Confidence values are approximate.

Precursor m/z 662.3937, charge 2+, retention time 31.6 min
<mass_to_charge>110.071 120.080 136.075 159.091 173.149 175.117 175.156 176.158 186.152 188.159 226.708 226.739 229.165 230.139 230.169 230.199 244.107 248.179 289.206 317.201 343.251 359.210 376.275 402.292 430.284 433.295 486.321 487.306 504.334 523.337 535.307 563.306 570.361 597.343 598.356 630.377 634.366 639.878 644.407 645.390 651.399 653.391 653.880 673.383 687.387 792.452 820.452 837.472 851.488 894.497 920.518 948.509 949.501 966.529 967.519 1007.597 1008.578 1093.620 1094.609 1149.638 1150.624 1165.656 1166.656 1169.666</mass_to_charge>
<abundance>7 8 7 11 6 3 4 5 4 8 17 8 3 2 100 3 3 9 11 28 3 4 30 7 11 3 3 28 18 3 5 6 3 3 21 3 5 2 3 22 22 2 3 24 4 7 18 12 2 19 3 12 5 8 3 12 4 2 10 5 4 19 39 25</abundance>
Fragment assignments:
ion	m/z
imm F	120.080
imm W	159.091
intact tag	230.169
GW internal	244.107
a1	289.206
b1	317.201
y1	376.275
a2	402.292
b2	430.284
y2-H2O	486.321
b3	487.306
y2	504.334
y3-NH3	634.366
a4	645.390
y3	651.399
precursor-H2O(2+)	653.391
precursor-NH3(2+)	653.880
b4	673.383
a5	792.452
b5	820.452
y4	837.472
y5	894.497
a6	920.518
b6	948.509
b6 iso1	949.501
Rank 1: [TMT6plex]-SLGWFQK[TMT6plex] - 99%
Modified residues: a TMT 6/10/11-plex tag on the N-terminus and a TMT 6/10/11-plex tag on K7 | Monoisotopic mass: 1322.7753 Da | Error: -1.8 ppm | Specificity: one end was not made by the enzyme | Residues whose order the peaks leave open: none

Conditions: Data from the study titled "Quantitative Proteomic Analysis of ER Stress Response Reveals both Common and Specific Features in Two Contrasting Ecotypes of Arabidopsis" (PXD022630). The material is from Arabidopsis thaliana. Experimental condition: material: whole seedlings. The digest was prepared with trypsin. Instrument: Q Exactive, HCD.